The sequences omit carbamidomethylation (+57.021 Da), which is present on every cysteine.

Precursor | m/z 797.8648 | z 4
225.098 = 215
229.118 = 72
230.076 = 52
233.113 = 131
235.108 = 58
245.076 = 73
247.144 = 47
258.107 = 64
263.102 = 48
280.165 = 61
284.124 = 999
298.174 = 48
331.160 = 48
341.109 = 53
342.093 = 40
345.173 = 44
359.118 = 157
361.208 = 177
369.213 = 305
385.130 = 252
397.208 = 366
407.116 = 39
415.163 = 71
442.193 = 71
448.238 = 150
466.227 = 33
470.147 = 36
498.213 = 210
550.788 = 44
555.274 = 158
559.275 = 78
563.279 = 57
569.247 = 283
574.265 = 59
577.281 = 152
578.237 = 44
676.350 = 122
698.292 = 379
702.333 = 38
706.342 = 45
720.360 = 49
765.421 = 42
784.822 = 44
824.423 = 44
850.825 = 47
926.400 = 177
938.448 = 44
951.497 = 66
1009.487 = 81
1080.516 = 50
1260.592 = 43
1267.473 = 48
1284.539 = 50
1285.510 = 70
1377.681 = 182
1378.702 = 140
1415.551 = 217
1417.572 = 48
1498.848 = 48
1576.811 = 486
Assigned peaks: b2 = 225.098; int. EV = 229.118; int. ND = 230.076; y2 = 233.113; int. DF-CO = 235.108; int. DE = 245.076; int. FV = 247.144; int. AAD = 258.107; int. DF = 263.102; int. LPS-H2O = 280.165; int. PAD = 284.124; int. LPS = 298.174; int. SKD = 331.160; int. END-H2O = 341.109; int. ESK = 345.173; int. END = 359.118; y3 = 361.208; int. PSLA = 369.213; b3 = 385.130; int. PADL = 397.208; int. MPAD = 415.163; y4 = 448.238; b4 = 498.213; int. PSLAAD = 555.274; y5-H2O = 559.275; b5 = 569.247; y5 = 577.281; b10++ = 578.237; y6 = 676.350; b6 = 698.292; b8 = 926.400; y8 = 938.448; y9 = 1009.487; y10 = 1080.516; b11-NH3 = 1267.473; y13 = 1377.681; b12 = 1415.551
Match: SHCIAEVENDEMPADLPSLAADFVESKDV - very high
Mods: only the fixed ones
Molecular formula: C135H210N34O51S2
Mass error: -0.8 ppm
Matched intensity: 78%
Bond coverage: 17 of 28
Protein: Albumin (ALB, P02768)
Residues: 311-339
Measured neutral mass: 3187.430 Da
Termini: one end was not made by the enzyme

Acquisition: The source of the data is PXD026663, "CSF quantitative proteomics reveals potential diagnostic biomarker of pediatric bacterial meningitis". In terms of species, the sample is from Homo sapiens. Conditions of this sample: material: cerebrospinal fluid. enzyme=trypsin. Instrument used: Q Exactive. Fragment peaks have been charge-reduced to 1+ wherever their charge could be determined.